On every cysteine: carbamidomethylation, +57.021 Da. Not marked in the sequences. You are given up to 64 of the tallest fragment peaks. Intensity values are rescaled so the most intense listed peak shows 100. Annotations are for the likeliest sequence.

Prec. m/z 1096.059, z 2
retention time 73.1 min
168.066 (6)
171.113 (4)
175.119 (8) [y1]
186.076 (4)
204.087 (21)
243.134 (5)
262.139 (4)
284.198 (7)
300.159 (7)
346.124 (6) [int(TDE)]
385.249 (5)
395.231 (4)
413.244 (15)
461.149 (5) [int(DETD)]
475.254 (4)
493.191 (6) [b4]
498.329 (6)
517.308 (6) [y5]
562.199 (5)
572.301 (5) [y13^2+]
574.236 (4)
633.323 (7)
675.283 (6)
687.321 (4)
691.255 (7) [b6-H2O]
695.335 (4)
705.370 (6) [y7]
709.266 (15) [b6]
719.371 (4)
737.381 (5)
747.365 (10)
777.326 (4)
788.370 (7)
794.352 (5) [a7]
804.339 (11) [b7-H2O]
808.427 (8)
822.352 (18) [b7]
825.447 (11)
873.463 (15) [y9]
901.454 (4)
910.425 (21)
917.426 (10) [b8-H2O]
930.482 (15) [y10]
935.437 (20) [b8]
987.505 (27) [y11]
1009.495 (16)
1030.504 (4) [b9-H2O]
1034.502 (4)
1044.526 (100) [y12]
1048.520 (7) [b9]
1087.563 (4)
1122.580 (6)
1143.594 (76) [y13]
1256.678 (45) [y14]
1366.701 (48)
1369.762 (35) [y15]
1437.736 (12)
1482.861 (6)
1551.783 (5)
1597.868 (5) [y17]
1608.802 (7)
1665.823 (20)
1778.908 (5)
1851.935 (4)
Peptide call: FTDETDILIVGGGPAGMSAAIR
Match probability: 99%
Formula: C95H155N25O32S | Explained intensity: 58% | Cleavages seen: 13 of 21 | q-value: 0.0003 | Source protein: Electron transfer flavoprotein-ubiquinone oxidoreductase (PSYICH_LOCUS3853, A0A9P0CIP4) | Organism: Psylliodes chrysocephalus | Measured neutral mass: 2190.103 Da | Order not shown by the fragments: F1-E4, P14-A15, G16-M17, S18-I21

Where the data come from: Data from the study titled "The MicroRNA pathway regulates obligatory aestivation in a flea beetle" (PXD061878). The sample was sourced from Psylliodes chrysocephalus. Sample conditions: material: whole body, adult females (pool of 4). The peptides result from digestion with trypsin. Measured on Q Exactive (HCD).